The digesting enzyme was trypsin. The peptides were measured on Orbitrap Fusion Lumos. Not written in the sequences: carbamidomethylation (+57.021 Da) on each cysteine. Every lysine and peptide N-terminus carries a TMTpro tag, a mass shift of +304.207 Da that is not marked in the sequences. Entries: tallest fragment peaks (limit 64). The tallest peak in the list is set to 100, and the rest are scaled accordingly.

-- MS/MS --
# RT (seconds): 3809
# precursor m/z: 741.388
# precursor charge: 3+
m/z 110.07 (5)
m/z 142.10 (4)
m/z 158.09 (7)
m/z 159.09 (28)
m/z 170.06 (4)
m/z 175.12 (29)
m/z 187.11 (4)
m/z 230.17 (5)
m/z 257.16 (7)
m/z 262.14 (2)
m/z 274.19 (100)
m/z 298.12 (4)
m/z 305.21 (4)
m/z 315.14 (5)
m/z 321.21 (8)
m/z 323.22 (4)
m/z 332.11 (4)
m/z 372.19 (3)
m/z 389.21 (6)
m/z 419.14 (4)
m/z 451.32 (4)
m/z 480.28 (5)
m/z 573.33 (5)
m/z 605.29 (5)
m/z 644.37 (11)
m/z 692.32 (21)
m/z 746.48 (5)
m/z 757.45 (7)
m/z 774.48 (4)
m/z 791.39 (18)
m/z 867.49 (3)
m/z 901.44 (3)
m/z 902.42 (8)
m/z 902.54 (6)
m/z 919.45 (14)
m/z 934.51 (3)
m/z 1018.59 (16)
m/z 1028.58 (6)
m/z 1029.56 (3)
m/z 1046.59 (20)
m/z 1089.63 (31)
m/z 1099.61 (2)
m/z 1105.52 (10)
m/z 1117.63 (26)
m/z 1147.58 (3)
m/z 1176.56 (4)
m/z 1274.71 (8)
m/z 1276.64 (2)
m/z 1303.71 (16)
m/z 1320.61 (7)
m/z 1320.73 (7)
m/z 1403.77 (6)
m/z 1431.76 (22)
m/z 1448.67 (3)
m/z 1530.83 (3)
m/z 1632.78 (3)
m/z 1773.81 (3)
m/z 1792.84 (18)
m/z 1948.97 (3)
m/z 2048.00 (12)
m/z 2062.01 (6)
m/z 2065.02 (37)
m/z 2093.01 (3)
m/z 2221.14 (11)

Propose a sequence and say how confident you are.
REALQGSAWQVSSEDVR - 0.99

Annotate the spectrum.
  158.09 y1-NH3
  159.09 Imm-W
  175.12 y1
  187.11 int(VS)
  257.16 y2-NH3
  274.19 y2
  305.21 whole tag
  315.14 int(WQ)
  332.11 int(SED)
  372.19 y3-NH3
  389.21 y3
  419.14 int(SSED)
  480.28 b6 2+
  573.33 b2-NH3
  605.29 y5
  644.37 b3-NH3
  692.32 y6
  746.48 a4
  757.45 b4-NH3
  774.48 b4
  791.39 y7
  901.44 y8-H2O
  902.42 y8-NH3
  902.54 b5
  919.45 y8
  1018.59 a7
  1028.58 b7-H2O
  1029.56 b7-NH3
  1046.59 b7
  1089.63 a8
  1099.61 b8-H2O
  1105.52 y9
  1117.63 b8
  1176.56 y10
  1303.71 b9
  1320.61 y12
  1403.77 a10
  1431.76 b10
  1448.67 y13
  1530.83 b11
  1632.78 y15
  1948.97 b15

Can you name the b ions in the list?
b4, b5, b6, b7, b8, b9, b10, b11 and b15.

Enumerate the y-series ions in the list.
y1, y2, y3, y5, y6, y7, y8, y9, y10, y12, y13 and y15.